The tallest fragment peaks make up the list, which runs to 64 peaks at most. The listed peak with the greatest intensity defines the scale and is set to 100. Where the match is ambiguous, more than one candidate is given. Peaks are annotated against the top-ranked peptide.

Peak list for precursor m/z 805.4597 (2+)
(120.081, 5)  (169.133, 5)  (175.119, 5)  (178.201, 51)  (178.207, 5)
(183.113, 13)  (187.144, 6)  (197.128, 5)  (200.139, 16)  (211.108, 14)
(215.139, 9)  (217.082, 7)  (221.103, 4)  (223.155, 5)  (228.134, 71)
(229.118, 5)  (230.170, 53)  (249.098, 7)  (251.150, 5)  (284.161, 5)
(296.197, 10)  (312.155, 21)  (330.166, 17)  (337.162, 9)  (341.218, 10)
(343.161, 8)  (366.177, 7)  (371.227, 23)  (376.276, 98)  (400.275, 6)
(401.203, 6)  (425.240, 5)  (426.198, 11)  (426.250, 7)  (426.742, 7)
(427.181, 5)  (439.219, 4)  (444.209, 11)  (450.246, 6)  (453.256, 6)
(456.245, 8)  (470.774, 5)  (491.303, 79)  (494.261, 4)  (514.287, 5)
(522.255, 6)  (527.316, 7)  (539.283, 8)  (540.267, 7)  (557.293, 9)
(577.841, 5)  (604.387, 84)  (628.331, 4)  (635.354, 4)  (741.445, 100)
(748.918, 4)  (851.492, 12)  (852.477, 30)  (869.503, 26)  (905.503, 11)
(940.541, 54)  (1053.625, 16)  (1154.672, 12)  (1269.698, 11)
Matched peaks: 376.28 -> y1 +K(tmt); 491.30 -> y2 +D; 604.39 -> y3 +L; 741.45 -> y4 +H; 869.50 -> y5 +Q; 940.54 -> y6 +A; 470.77 -> y6 2+; 1053.63 -> y7 +L; 527.32 -> y7 2+; 1154.67 -> y8 +T; 577.84 -> y8 2+; 1269.70 -> y9 +D; 635.35 -> y9 2+; 748.92 -> y11 2+ +NL; 228.13 -> b2 +LN; 341.22 -> b3 +L; 456.25 -> b4 +D; 557.29 -> b5 +T; 851.49 -> y5-H2O; 852.48 -> y5-NH3; 211.11 -> b2-NH3; 439.22 -> b4-NH3; 539.28 -> b5-H2O; 540.27 -> b5-NH3; 200.14 -> a2; 187.14 -> internal TL-CO; 197.13 -> internal TL-H2O; 215.14 -> internal TL; 217.08 -> internal DT; 223.16 -> internal HL-CO; 229.12 -> internal LD; 251.15 -> internal HL; 312.16 -> internal LDT-H2O; 330.17 -> internal LDT; 337.16 -> internal AQH; 343.16 -> internal NLD; 366.18 -> internal HLD; 401.20 -> internal DTLA; 444.21 -> internal NLDT; 450.25 -> internal LAQH; 230.17 -> tag ion
Sequences that fit:
1. LNLDTLAQHLDK(tmt) - 99%
Chemical formula: C68[13C]4H121N18[15N]O22; Calculated mass: 1608.9038 Da; Precursor mass error: +0.6 ppm; Bonds covered: 11 of 11; Protein match: sn-1-specific diacylglycerol lipase ABHD11 (Abhd11, Q8K4F5); Protein positions: 226-237; Organism: Mus musculus; Precursor neutral mass: 1608.905 Da

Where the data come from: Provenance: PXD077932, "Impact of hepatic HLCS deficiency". Sample organism: Mus musculus. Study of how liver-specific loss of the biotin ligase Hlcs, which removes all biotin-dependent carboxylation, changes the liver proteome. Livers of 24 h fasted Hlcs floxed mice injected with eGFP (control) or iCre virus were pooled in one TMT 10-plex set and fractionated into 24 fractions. The proteins were cleaved with trypsin. Fragmentation by HCD; spectra measured on Orbitrap Fusion Lumos.